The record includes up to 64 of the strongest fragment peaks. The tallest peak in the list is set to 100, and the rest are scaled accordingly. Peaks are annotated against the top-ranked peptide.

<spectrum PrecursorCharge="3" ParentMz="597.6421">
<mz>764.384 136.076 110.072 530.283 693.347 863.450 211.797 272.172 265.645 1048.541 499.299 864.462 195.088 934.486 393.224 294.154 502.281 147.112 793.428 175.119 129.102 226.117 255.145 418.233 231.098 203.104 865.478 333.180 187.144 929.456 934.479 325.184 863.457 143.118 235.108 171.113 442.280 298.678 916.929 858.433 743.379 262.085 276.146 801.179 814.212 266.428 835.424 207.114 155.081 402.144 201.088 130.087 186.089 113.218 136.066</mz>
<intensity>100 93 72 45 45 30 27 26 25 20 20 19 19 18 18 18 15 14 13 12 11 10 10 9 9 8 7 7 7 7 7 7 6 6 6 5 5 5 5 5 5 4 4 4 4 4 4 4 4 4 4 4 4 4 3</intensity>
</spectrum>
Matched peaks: {"175.119": "y1 +R", "272.172": "y2 +P", "442.280": "y4 +AV", "499.299": "y5 +G", "298.678": "y6++ +P", "743.379": "y7 +M(ox)", "195.088": "b2 +HG", "294.154": "b3 +V", "393.224": "b4 +V", "530.283": "b5 +H", "265.645": "b5++", "693.347": "b6 +Y", "764.384": "b7 +A", "863.450": "b8 +V", "934.486": "b9 +A", "1048.541": "b10 +N", "255.145": "y2-NH3", "793.428": "y8-CH4SO", "276.146": "b3-H2O", "143.118": "AV-CO internal", "155.081": "PG internal", "171.113": "AV internal", "186.089": "AN internal", "207.114": "YA-CO internal", "226.117": "PGA internal", "235.108": "YA internal", "262.085": "NM(ox) internal", "110.072": "H immonium", "136.076": "Y immonium"}
ID: HGVVHYAVANM(ox)PGAVPR (confident, 99%)
Modifications: oxidation on M11
Elemental formula: C79H123N25O21S
Precursor mass error: -0.1 ppm
Share of listed intensity explained: 76%
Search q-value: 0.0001
Taxon: Bacillus subtilis
Residues whose order the peaks leave open: H1-G2, A14-V15

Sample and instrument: Source species: Bacillus subtilis subsp. subtilis str. 168. Conditions of this sample: strain: 168. Enzyme used for proteolysis: trypsin. Which instrument? Q Exactive.